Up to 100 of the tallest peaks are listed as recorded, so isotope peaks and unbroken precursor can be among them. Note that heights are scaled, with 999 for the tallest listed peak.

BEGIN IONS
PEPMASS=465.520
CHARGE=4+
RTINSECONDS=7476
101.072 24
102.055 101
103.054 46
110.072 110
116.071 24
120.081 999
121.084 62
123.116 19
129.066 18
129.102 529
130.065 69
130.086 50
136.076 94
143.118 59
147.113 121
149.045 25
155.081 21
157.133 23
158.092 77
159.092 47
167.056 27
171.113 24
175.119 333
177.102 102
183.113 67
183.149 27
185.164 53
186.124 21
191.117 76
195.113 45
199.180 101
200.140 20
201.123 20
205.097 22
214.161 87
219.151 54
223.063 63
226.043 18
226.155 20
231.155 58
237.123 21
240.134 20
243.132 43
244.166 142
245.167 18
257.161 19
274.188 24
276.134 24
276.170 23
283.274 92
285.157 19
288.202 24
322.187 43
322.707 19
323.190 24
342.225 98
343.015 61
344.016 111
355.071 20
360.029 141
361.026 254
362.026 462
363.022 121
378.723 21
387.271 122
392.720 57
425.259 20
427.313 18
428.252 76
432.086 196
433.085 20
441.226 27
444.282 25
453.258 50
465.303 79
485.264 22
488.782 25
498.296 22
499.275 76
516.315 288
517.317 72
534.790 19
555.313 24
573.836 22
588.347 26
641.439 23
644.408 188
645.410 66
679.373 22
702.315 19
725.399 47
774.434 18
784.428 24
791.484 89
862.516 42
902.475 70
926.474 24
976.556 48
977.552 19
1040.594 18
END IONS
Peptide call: RGKIEEAVNAFKELVR (prob. 99%)
Modifications: none; Molecular formula: C82H139N25O24; Theoretical neutral mass: 1858.0425 Da; Bonds covered: 11 of 15; Residues whose order the peaks leave open: R1-K3, I4-E6
Interpreted peaks: y1 175.119 | y2 274.188 | y3 387.271 | y4 516.315 | y5 644.408 | y5++ 322.707 | y6 791.484 | y7 862.516 | y8 976.556 | y8++ 488.782 | y10++ 573.836 | b3 342.225 | b7 784.428 | b7++ 392.720 | b9++ 499.275 | b10++ 534.790 | y1-NH3 158.092 | y2-NH3 257.161 | b4-H2O++ 219.151 | internal AVN 285.157 | internal GKIE 428.252 | imm(E) 102.055 | imm(F) 120.081 | imm(F) iso1 121.084 | y4 iso1 517.317 | y5 iso1 645.410 | y8 iso1 977.552

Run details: Sample source (organism): Homo sapiens. Enzyme: trypsin. Note that fragmentation was by HCD.